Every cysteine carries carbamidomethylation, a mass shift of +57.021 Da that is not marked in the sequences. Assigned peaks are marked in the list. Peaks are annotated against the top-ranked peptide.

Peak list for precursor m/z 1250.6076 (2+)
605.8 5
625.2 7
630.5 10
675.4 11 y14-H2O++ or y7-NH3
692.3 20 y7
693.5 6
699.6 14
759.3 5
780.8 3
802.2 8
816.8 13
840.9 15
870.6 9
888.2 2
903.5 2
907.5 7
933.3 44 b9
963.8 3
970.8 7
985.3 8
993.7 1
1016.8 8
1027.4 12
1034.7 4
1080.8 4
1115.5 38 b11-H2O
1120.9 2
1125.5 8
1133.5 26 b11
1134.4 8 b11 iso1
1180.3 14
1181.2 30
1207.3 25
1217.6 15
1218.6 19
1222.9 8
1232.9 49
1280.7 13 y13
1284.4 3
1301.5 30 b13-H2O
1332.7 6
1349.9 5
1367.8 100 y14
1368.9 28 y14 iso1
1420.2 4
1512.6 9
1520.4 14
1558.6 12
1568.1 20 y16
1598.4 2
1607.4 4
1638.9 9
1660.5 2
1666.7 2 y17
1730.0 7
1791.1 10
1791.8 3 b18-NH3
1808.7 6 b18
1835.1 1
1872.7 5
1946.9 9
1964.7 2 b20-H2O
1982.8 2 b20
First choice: (ac)-MSGDLSSNVTVSVTSSTISSNVASK, high, 85%
Formula: C101H174N28O43S
Calculated mass: 2499.2010 Da
Error: -0.2 ppm
Backbone bonds with an ion: 6 of 24
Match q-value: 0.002
Organism: Homo sapiens
Order taken from the database: M1-N8, T10-V11, V13-I18, N21-K25

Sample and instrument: The sample material stems from Homo sapiens. The sample: strain: MCF-7; material: cells; extract: immunoprecipitate, in-gel trypsin digest. The digestion used trypsin. The fragment scans are low resolution (about ±0.5 m/z).